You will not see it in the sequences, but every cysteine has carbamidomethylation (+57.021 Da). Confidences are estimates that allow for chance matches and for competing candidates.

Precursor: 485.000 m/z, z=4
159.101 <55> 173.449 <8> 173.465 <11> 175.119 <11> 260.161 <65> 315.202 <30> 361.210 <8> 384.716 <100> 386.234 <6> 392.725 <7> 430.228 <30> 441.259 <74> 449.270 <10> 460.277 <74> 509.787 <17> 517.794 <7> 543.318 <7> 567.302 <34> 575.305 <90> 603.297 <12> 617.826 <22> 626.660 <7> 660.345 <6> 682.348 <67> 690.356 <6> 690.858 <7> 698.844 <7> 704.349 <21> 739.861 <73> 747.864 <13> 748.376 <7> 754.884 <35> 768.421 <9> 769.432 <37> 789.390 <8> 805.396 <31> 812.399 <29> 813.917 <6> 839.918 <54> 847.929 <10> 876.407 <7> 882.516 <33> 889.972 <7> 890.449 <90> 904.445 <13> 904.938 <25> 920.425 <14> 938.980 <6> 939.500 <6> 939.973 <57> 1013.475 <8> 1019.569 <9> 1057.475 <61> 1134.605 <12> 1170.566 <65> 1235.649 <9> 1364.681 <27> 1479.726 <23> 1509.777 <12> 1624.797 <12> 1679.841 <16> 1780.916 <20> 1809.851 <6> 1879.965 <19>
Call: LETVDETDHLQPLDRR
Estimated confidence: 0.99
Alternatives: none close
Mods: none
Chemical formula: C81H133N25O30
Intensity explained: 80%
Bonds covered: 14 of 15
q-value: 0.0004
Neutral mass: 1935.971 Da
Order not fixed by the main ion series: Q11-P12
Matched peaks: 384.72 -> z6++, 575.31 -> c5, 890.45 -> c15++, 441.26 -> z7++, 460.28 -> c4, 739.86 -> z12++, 682.35 -> z11++, 1170.57 -> c10, 260.16 -> c2, 1057.48 -> c9, 159.10 -> z1, 839.92 -> z14++, 769.43 -> z6+H, 754.88 -> c13++, 567.30 -> z9++, 882.52 -> z7+H, 805.40 -> c7, 315.20 -> z2, 430.23 -> z3, 812.40 -> c14++, 1479.73 -> z12+H, 617.83 -> z10++, 704.35 -> c6, 509.79 -> z8++, 1679.84 -> z14+H, 920.43 -> c8, 904.45 -> z15++, 1134.61 -> z9+H, 603.30 -> z15+++, 175.12 -> y1, 1235.65 -> z10+H, 768.42 -> z6, 361.21 -> c3, 789.39 -> z13++, 543.32 -> z4

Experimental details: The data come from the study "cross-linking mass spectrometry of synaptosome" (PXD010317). Organism: Mus musculus. Sample conditions: run type: fraction series; strain: C57BL/6; material: cerebellum; extract: synaptosome fraction; treatment: DSSO cross-linking; fraction: SCX fraction 17. Protease used: trypsin. Data were collected with ETD fragmentation on LTQ Orbitrap Elite.